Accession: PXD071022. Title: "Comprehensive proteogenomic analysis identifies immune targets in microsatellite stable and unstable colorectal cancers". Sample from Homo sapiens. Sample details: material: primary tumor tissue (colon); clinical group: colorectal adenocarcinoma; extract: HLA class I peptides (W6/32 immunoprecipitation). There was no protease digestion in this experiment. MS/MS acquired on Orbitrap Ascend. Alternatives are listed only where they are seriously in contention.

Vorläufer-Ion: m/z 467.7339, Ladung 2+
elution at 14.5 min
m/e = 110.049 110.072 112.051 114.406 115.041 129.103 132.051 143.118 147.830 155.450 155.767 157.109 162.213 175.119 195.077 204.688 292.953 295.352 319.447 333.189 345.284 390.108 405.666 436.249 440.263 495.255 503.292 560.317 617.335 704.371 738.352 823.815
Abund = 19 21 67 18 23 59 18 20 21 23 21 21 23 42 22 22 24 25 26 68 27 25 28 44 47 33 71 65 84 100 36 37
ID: ETSGGGISAR
Confidence: 0.99
Mods: none
Chemical formula: C36H63N13O16
Monoisotopic mass: 933.4516 Da
Precursor error: +1.8 ppm
Matched intensity: 38%
Protein's organism: Homo sapiens
Residues whose order the peaks leave open: E1-T2, G6-I7, S8-A9
Annotation: 704.371 = y8 | 617.335 = y7 | 503.292 = y5 | 333.189 = y3 | 560.317 = y6 | 175.119 = y1 | 157.109 = y1-18